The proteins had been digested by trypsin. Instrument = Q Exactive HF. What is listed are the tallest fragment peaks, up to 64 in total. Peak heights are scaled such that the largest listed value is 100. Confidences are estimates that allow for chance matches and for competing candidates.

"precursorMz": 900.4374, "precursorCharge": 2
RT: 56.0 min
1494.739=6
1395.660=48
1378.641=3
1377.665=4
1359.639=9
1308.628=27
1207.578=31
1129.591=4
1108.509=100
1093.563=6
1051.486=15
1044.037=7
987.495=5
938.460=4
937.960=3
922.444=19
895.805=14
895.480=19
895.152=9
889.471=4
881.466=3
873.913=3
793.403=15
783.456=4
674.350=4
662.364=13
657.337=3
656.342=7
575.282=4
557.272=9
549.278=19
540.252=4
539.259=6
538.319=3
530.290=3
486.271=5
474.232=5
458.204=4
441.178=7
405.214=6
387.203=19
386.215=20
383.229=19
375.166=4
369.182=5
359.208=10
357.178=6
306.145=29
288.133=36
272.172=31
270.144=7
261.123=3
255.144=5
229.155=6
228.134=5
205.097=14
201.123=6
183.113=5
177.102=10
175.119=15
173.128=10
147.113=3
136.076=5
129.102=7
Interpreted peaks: y1 +R (175.119), y2 +P (272.172), y3 +N (386.215), y4 +Y (549.278), y5 +L (662.364), y6 +M (793.403), y7 +E (922.444), y8 +E (1051.486), y9 +G (1108.509), y10 +V (1207.578), y11 +T (1308.628), y12 +S (1395.660), y13 +V (1494.739), b2 +GF (205.097), b3 +T (306.145), b4 +V (405.214), y2-NH3 (255.144), y12-NH3 (1378.641), b3-H2O (288.133), b4-H2O (387.203), b5-H2O (474.232), b6-H2O (575.282), b7-H2O (674.350), a2 (177.102), internal TV-CO (173.128), internal TV-H2O (183.113), internal TV (201.123), internal YNP (375.166), Y immonium (136.076)
Match: GFTVSTVGEEMLYNPR
Assignment confidence: 99%
PTMs: none
Chemical formula: C79H122N20O26S
Error: +2.4 ppm
Bond coverage: 14 of 15
Neutral mass: 1798.860 Da
Stretches of unproven order: G1-F2